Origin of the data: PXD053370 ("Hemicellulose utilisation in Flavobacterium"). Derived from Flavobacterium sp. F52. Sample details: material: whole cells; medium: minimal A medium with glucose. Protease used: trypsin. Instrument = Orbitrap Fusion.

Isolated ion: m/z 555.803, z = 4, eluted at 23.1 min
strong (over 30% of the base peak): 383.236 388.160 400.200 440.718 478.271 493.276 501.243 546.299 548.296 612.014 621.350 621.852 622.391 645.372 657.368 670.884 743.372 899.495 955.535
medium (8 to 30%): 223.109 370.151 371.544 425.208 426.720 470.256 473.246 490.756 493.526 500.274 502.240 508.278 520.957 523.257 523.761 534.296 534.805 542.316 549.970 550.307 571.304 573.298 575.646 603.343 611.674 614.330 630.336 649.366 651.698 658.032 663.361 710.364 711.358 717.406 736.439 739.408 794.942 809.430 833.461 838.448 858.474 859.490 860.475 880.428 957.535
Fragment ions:
- 383.236: y3 +HVK
- 546.299: y4 +Y
- 645.372: y5 +V
- 858.474: y7 +NV
- 955.535: y8 +P
- 478.271: y8 2+
- 542.316: y9 2+ +K
- 621.350: y11 2+ +GT
- 670.884: y12 2+ +V
- 739.408: y13 2+ +H
- 493.276: y13 3+
- 860.475: y15 2+ +LE
- 611.674: y16 3+ +L
- 657.368: y17 3+ +H
- 388.160: b3 +SYH
- 501.243: b4 +L
- 614.330: b5 +L
- 743.372: b6 +E
- 880.428: b7 +H
- 440.718: b7 2+
- 794.942: y14-H2O 2+
- 370.151: b3-H2O
- 223.109: a2
- 473.246: a4
- 573.298: internal-PNVVY
- 612.014: y16 3+ isotope
- 621.852: y11 2+ isotope
Best candidate: SYHLLEHVGTKPNVVYHVK (prob. 0.99)
Calculated monoisotopic mass: 2219.1851 Da
Explained intensity: 55%
Observed mass: 2219.183 Da
Residues the ladder does not order: S1-Y2, G9-T10, N13-V14, H17-K19